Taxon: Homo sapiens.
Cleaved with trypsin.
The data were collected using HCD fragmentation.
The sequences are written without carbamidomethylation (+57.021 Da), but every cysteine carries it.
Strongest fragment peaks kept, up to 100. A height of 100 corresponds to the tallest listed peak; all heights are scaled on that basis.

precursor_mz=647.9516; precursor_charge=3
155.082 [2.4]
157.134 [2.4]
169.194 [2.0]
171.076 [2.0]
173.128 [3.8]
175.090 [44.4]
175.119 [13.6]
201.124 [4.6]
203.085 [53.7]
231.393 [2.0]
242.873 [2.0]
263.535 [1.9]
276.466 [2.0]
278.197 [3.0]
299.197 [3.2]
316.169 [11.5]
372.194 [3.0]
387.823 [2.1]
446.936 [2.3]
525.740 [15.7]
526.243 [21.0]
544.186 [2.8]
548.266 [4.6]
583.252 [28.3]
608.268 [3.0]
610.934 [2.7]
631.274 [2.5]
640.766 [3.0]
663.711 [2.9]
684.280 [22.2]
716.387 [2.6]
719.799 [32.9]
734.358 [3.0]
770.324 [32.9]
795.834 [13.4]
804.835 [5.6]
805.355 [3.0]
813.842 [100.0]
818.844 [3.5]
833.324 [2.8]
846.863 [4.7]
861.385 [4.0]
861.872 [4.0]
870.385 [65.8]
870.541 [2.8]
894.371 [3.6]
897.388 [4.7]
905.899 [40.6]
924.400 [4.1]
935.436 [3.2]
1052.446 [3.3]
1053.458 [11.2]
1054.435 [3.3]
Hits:
1. MALSTASDDRCWNGMAR (prob. 99%)
Modified residues: only the fixed ones
Chemical formula: C77H124N26O27S3
Calculated monoisotopic mass: 1940.8291 Da
Precursor error: +2.0 ppm
Explained intensity: 80%
Protein match: Glypican-1 (GPC1, P35052)
Protein positions: 405-421
Order not fixed by the main ion series: C11-W12, N13-A16
Peak annotations: {"175.119": "y1+", "548.266": "y5+", "894.371": "y7+", "525.740": "y8++", "583.252": "y9++", "640.766": "y10++", "684.280": "y11++", "719.799": "y12++", "770.324": "y13++", "813.842": "y14++", "870.385": "y15++", "905.899": "y16++", "203.085": "b2+", "316.169": "b3+", "804.835": "y14-H2O++", "861.385": "y15-H2O++", "861.872": "y15-NH3++", "897.388": "y16-NH3++", "175.090": "a2+", "173.128": "internal-LS-CO", "201.124": "internal-LS"}